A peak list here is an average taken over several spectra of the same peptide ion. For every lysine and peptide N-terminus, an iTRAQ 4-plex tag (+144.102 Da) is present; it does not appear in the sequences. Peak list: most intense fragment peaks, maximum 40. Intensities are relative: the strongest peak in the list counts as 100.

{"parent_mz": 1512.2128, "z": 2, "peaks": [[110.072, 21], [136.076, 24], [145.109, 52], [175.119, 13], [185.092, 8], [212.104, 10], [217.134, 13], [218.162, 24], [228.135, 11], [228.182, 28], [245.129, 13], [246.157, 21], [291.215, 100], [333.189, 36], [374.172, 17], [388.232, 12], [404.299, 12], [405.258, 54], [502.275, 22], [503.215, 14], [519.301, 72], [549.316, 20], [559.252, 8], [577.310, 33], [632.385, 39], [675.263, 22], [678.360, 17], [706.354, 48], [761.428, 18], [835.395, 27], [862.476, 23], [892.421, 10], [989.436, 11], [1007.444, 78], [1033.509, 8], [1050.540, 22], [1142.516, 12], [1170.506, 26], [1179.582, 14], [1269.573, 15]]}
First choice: TSPFEEGDYVQFSNVEGMTEINNK
Chance of being right: 99%
Modifications: only the fixed ones
Chemical formula: C126[13C]6H199N31[15N]2O46S
Intensity explained: 91%
Backbone bonds with an ion: 17 of 23
Peak assignments: y1 +K = 291.215, y2 +N = 405.258, y3 +N = 519.301, y4 +I = 632.385, y5 +E = 761.428, y6 +T = 862.476, y8 +GM = 1050.540, y9 +E = 1179.582, b1 +T = 246.157, b2 +S = 333.189, b4 +PF = 577.310, b5 +E = 706.354, b6 +E = 835.395, b7 +G = 892.421, b8 +D = 1007.444, b9 +Y = 1170.506, b10 +V = 1269.573, y2-NH3 = 388.232, y3-NH3 = 502.275, y8-NH3 = 1033.509, b8-H2O = 989.436, a1 = 218.162, a4 = 549.316, a5 = 678.360, a9 = 1142.516, int. SP = 185.092, int. PF-CO = 217.134, int. VQ = 228.135, int. PF = 245.129, int. PFE = 374.172, int. PFEE = 503.215, int. PFEEGD = 675.263, imm. Y = 136.076, whole tag = 145.109

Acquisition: In terms of species, the sample is from Plasmodium falciparum. Tandem mass spectra were obtained by HCD.